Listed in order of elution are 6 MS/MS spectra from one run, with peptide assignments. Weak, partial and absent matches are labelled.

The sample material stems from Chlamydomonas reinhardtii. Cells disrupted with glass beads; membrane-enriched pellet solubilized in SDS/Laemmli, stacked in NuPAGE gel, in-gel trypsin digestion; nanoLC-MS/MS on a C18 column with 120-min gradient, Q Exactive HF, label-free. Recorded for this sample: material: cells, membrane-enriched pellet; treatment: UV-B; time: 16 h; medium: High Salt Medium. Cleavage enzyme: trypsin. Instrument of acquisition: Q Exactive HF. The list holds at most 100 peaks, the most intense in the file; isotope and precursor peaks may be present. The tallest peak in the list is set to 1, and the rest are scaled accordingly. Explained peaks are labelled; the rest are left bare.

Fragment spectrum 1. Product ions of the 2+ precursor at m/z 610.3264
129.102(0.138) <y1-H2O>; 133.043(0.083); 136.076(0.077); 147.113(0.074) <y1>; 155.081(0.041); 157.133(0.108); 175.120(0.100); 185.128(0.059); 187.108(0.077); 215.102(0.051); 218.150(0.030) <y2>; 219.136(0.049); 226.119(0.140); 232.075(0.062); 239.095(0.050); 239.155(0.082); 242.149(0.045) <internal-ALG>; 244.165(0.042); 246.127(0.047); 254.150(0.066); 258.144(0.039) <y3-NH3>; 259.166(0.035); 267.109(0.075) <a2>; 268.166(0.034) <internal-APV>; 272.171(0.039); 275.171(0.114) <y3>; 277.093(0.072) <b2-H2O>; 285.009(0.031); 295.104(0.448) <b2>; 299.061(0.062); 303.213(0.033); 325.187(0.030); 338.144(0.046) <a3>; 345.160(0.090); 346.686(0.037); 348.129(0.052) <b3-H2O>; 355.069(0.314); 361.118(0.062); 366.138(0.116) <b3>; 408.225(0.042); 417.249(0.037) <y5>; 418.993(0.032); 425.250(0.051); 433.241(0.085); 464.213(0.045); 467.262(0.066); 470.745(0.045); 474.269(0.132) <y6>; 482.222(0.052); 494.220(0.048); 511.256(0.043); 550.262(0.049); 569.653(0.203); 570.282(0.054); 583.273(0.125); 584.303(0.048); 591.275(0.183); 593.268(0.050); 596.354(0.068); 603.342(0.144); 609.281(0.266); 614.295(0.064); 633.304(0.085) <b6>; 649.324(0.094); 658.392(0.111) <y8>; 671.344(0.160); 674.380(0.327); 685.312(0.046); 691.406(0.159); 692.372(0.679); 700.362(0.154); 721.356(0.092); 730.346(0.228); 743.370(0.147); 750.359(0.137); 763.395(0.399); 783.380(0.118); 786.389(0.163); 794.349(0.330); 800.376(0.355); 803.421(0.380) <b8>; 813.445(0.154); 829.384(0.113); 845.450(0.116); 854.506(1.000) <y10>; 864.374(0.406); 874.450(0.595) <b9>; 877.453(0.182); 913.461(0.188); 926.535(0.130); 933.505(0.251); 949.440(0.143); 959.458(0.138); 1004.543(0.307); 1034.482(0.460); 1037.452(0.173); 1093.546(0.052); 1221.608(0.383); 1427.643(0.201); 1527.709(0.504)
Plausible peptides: {"[Formyl]-EHAPVALGAAGAK": "55%"}

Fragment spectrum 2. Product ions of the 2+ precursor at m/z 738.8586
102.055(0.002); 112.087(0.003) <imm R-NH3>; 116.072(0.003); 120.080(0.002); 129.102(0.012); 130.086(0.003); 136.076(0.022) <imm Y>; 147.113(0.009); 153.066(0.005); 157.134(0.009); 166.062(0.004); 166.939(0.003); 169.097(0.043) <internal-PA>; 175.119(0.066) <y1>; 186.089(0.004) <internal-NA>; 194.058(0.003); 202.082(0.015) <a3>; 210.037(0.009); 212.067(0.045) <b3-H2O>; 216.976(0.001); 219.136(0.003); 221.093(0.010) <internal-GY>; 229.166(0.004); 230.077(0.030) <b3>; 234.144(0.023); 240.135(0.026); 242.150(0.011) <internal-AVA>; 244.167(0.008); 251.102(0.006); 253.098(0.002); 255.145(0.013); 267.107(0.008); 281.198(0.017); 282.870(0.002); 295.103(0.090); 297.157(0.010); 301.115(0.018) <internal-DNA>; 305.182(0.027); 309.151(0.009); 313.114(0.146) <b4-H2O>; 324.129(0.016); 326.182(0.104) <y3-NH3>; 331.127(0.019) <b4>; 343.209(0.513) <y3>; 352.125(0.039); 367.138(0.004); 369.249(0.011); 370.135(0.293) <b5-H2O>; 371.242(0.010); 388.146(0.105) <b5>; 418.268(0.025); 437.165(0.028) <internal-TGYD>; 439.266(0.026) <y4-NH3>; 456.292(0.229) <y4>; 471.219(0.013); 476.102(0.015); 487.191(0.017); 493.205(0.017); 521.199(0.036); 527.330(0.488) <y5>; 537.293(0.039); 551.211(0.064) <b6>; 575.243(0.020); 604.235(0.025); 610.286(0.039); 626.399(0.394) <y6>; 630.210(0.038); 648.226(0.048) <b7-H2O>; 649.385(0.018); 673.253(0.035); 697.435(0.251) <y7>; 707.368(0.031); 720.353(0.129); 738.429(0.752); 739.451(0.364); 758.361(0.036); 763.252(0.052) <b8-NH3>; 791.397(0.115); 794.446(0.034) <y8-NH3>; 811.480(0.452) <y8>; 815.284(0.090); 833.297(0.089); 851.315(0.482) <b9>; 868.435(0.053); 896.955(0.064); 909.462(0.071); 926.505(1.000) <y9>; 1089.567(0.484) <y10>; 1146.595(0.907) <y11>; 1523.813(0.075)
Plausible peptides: {"[Formyl]-GGSTGYDNAVALPAR": "85%"}
Calculated mass: 1475.7005 Da; Share of listed intensity explained: 71%; Backbone bonds with an ion: 11 of 14

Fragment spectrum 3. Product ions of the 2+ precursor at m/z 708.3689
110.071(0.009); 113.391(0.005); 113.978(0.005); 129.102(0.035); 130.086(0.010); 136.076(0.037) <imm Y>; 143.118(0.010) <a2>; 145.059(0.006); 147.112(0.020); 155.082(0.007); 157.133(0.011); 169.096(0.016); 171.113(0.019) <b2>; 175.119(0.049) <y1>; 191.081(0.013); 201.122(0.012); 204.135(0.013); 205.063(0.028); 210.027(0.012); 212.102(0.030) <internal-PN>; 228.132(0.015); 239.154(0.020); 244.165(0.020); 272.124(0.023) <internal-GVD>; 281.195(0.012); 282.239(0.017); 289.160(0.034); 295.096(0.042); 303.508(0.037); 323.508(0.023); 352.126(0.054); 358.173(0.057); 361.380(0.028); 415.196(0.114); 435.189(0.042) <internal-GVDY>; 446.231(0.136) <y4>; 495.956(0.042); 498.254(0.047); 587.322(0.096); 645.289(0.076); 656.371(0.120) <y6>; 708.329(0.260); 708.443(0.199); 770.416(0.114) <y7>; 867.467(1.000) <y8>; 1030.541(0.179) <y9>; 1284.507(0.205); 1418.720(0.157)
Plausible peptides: {"IGVDYPNPIPSSR isolated at M+1": "99%"}
Calculated mass: 1413.7252 Da; Share of listed intensity explained: 50%; Backbone bonds with an ion: 7 of 12; Protein match: Cryptochrome DASH (CHLRE_02g078939v5, A0A2K3E0E6); Protein's organism: Chlamydomonas reinhardtii

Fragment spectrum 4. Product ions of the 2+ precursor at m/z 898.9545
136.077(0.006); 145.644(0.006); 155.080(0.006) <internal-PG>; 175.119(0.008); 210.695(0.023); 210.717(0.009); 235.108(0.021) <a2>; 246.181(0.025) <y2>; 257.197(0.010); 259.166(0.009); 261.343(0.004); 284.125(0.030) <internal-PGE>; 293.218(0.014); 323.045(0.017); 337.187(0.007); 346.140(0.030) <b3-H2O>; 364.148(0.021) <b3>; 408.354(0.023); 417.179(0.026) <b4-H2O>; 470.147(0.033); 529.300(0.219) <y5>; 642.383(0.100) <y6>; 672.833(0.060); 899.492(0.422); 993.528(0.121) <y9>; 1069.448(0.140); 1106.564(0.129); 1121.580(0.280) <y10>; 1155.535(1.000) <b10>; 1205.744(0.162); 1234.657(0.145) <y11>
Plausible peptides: {"DFTAQIQTLDIPGEVK + a sodium ion in place of a proton (+21.982 Da) (site open)": "40%"}

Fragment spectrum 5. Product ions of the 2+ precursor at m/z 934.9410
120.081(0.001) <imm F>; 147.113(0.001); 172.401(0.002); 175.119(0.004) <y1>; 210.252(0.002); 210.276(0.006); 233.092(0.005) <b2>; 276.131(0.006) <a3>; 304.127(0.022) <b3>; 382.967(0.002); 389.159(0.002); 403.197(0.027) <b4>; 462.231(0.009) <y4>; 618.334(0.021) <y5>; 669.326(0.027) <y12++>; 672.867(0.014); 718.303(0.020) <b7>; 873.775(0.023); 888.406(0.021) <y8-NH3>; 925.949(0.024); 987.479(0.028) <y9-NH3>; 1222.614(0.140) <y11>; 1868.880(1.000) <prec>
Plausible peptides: {"[Formyl]-FGAVEDAFVATDRETGR": "35%"}

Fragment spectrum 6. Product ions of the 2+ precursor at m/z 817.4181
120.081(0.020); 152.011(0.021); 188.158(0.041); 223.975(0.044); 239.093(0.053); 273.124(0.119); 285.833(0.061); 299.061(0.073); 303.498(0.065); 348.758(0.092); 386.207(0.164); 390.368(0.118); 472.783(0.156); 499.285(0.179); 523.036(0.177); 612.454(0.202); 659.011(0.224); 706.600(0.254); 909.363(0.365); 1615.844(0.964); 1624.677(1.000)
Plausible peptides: unknown